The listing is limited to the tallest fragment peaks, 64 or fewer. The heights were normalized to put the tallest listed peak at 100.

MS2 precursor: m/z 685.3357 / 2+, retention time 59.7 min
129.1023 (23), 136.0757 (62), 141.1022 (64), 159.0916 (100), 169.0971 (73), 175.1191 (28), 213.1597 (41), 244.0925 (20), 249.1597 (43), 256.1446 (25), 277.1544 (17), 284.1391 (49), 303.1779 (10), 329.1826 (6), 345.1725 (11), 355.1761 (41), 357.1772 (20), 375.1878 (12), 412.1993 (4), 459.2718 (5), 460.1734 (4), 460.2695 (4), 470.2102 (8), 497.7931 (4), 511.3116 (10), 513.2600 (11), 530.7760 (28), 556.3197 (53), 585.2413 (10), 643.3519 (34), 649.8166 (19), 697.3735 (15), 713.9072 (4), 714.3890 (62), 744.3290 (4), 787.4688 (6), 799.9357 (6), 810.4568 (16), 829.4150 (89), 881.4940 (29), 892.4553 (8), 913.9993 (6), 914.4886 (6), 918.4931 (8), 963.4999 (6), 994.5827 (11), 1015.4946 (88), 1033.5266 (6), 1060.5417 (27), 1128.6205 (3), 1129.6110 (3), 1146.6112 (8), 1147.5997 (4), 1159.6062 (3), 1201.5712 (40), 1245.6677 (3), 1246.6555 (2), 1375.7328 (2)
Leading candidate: APWWDASPGVQR, probability 0.99
PTMs: none | Theoretical neutral mass: 1368.6575 Da | Share of listed intensity explained: 61% | Bond coverage: 10 of 11 | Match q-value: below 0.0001 | Source protein: Nuclear receptor subfamily 0 group B member 1 (Nr0b1, Q61066) | Location: 235-246 | Taxon: Mus musculus
Assignments: 175.1191 -> y1; 303.1779 -> y2; 459.2718 -> y4; 556.3197 -> y5; 643.3519 -> y6; 714.3890 -> y7; 829.4150 -> y8; 1015.4946 -> y9; 1201.5712 -> y10; 649.8166 -> y11^2; 169.0971 -> b2; 355.1761 -> b3; 141.1022 -> a2; 256.1446 -> int. PW-CO; 284.1391 -> int. PW; 585.2413 -> int. PWWD; 159.0916 -> imm W

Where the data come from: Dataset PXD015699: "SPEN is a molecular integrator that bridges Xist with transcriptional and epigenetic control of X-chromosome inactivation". This one is from Mus musculus. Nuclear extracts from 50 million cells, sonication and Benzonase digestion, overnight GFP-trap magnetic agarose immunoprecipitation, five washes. Sample details: material: nuclear extract; extract: GFP-trap immunoprecipitate. enzyme=trypsin. Acquisition details: instrument Q Exactive HF-X, fragmentation HCD.